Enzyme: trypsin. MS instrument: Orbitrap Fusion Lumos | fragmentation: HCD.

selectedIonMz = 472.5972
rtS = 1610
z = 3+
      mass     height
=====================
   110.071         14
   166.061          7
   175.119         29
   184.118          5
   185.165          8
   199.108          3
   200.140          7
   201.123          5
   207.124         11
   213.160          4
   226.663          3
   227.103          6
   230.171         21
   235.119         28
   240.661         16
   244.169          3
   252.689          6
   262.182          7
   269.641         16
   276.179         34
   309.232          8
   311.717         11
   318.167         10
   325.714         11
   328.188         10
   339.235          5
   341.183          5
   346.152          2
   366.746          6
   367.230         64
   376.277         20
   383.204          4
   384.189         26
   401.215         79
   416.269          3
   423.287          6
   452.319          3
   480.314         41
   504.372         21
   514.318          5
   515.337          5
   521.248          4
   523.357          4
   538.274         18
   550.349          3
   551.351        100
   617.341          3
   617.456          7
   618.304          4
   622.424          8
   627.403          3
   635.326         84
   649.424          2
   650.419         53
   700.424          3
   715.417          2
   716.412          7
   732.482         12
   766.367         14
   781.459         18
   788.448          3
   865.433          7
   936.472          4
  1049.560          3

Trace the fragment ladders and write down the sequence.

The precursor has m/z 472.5972 and charge 3+, which gives a neutral mass of 1414.770 Da.

y series, C-terminal residue first, counted from water plus a proton (19.018):
y1 175.119: +156.101 = R
y3 401.215: +226.096 = perhaps E + P (order unknown)
y4 538.274: +137.059 = H
y5 635.326: +97.052 = P
y6 766.367: +131.041 = M
y7 865.433: +99.066 = V
y8 936.472: +71.039 = A
y9 1049.560: +113.088 = L/I
Step from the last y ion to MH+: 366.22 = H with the terminal +229.16

b ions read from the N-terminal end; the starting point is a proton (1.007):
b1 367.230: +366.223 = H with the terminal +229.16
b2 480.314: +113.084 = L/I
b3 551.351: +71.037 = A
b4 650.419: +99.068 = V
b5 781.459: +131.040 = M

These singly charged ions give only part of the sequence: [TMT6plex]-HLAVMPH(226.096 Da)R. L = Leu or Ile.

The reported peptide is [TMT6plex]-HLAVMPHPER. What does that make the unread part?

PE weighs 226.095, for the gap of 226.096.
The peptide's calculated mass is 1414.771 Da.

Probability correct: 0.99
Labelled peaks: 110.071 imm(H), 175.119 y1, 184.118 b1 2+, 199.108 int(PE-CO), 207.124 int(PH-CO), 227.103 int(PE), 230.171 tag ion, 235.119 int(PH), 240.661 b2 2+, 269.641 y4 2+, 276.179 b3 2+, 318.167 y5 2+, 325.714 b4 2+, 339.235 a1, 367.230 b1, 383.204 y3-H2O, 384.189 y3-NH3, 401.215 y3, 452.319 a2, 480.314 b2, 521.248 y4-NH3, 523.357 a3, 538.274 y4, 551.351 b3, 618.304 y5-NH3, 622.424 a4, 635.326 y5, 650.419 b4, 766.367 y6, 781.459 b5, 865.433 y7, 936.472 y8, 1049.560 y9